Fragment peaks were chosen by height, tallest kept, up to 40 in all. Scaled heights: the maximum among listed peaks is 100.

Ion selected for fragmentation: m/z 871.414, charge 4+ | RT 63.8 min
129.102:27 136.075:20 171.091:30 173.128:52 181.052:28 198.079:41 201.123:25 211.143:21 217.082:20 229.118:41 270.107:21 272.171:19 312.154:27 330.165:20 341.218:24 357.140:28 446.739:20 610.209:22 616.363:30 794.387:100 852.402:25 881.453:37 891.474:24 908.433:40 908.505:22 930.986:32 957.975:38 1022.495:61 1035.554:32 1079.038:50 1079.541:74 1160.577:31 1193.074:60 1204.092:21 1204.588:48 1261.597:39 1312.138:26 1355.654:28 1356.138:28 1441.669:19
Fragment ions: 794.387 y13^2+, 908.433 y15^2+, 957.975 y16^2+, 1022.495 y17^2+, 1079.038 y18^2+, 1160.577 y19^2+, 1204.092 y20^2+, 1261.597 y21^2+, 1312.138 y22^2+, 1355.654 y23^2+, 1441.669 y25^2+, 229.118 b2, 330.165 b3, 312.154 b3-18, 201.123 a2, 217.082 DT internal, 136.075 Imm-Y, 1079.541 y18^2+ isotope, 1204.588 y20^2+ isotope
Candidate: IDTASLGDSTDSYIEVLDGSRVHPETYEWAR
Confidence: 0.90
Formula: C151H228N40O55; Theoretical neutral mass: 3481.6274 Da; Explained intensity: 54%; Organism: Homo sapiens; Precursor neutral mass: 3481.627 Da; Residues the ladder does not order: I1-D2, A4-L6, G7-D8, L17-D18, G19-R31

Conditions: Derived from Homo sapiens. Enzyme: trypsin. Note that fragmentation was by HCD.